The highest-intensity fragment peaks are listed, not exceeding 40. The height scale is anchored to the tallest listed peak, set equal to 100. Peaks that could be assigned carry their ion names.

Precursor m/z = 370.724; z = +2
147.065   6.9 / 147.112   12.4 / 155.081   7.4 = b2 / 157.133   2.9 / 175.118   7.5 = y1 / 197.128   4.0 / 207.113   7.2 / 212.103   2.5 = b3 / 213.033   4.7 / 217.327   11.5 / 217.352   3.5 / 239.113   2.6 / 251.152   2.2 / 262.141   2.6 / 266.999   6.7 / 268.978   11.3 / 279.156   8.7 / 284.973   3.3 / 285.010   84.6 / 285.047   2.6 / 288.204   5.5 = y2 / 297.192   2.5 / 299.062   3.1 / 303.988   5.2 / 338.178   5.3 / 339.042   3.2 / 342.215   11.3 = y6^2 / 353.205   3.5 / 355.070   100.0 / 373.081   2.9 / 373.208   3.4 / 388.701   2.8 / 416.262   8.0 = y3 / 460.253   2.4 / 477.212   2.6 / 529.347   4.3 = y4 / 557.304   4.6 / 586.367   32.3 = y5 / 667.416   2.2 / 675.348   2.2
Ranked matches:
  GPGLQLR (0.99)
PTMs: none; Formula: C32H57N11O9; Explained intensity: 20%; Backbone bonds with an ion: 6 of 6; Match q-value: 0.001; Protein match: Chromogranin-A (CHGA, P05059); Location: 377-383; Organism: Bos taurus; Observed mass: 739.433 Da; Residues the ladder does not order: none

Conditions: The sample was sourced from Bos taurus. Experimental condition: material: hypothalamic arcuate nucleus. Proteolytic enzyme: trypsin. The instrument was Q Exactive HF, and the fragmentation method was HCD.